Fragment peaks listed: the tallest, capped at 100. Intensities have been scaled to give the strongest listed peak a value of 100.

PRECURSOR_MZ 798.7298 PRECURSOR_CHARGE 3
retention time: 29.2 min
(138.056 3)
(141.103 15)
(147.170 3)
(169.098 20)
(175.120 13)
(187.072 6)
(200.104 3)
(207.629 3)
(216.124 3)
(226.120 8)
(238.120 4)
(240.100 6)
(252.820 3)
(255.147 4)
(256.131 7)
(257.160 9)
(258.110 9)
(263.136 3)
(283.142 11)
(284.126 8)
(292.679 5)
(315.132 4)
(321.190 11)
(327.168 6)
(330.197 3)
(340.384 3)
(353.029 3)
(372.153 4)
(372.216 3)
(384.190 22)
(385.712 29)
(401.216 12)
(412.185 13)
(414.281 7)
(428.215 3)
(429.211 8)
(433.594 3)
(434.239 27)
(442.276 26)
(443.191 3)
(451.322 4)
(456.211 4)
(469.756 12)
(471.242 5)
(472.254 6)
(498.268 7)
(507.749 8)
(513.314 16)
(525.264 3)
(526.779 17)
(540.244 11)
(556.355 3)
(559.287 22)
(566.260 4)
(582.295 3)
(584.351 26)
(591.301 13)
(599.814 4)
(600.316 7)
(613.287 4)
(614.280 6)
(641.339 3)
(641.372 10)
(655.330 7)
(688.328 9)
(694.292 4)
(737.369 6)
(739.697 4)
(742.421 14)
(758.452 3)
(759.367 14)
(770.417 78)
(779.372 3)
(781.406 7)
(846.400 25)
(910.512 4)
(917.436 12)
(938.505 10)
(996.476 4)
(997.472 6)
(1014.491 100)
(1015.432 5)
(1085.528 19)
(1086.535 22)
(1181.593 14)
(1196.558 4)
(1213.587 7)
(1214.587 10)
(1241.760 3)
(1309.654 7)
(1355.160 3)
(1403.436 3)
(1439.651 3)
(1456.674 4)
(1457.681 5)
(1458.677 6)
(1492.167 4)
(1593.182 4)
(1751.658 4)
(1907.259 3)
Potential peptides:
  [TMTpro]-HAAGEPAGGEQAPASAESAPER | almost certain
Formula: C93[13C]7H157N29[15N]2O37
Monoisotopic mass: 2393.1532 Da
Precursor mass error: +6.0 ppm
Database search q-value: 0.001
Species: Mus musculus
Stretches of unproven order: P20-E21
Annotation:
141.103 int PA-CO
169.098 int PA
175.120 y1
187.072 int GE
200.104 int QA
226.120 int PAG
238.120 int PAS-H2O
240.100 int EQ-H2O
256.131 int PAS
257.160 b2^2
258.110 int EQ
283.142 int PAGG
284.126 int GEP
292.679 b3^2
315.132 int GEQ
321.190 b4^2
327.168 int APAS
372.153 int GGEQ
384.190 y3-NH3
385.712 b5^2
401.216 y3
412.185 int PAGGE
414.281 a1
434.239 b6^2
442.276 b1
456.211 int PASAE
469.756 b7^2
472.254 y4
498.268 b8^2
507.749 y10^2
513.314 b2
526.779 b9^2
540.244 int PAGGEQ
556.355 a3
559.287 y5
582.295 b10-H2O^2
584.351 b3
591.301 b10^2
641.372 b4
655.330 b11^2
688.328 y6
742.421 a5
759.367 y7
770.417 b5
846.400 y8
910.512 a7
917.436 y9
938.505 b7
996.476 y10-H2O
1014.491 y10
1085.528 y11
1086.535 y11+i
1181.593 b10
1196.558 y12-NH3
1213.587 y12
1309.654 b11
1439.651 y15-NH3
1456.674 y15
1457.681 y15+i
1458.677 y15+2i

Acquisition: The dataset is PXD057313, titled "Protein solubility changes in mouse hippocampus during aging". The material is from Mus musculus. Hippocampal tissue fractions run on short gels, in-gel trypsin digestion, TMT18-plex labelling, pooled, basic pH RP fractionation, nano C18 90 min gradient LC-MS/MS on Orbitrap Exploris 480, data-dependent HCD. Experimental condition: run type: fraction series; material: hippocampus; fraction: 13. Protein cleavage by trypsin. Fragmentation: HCD; instrument: Orbitrap Exploris 480.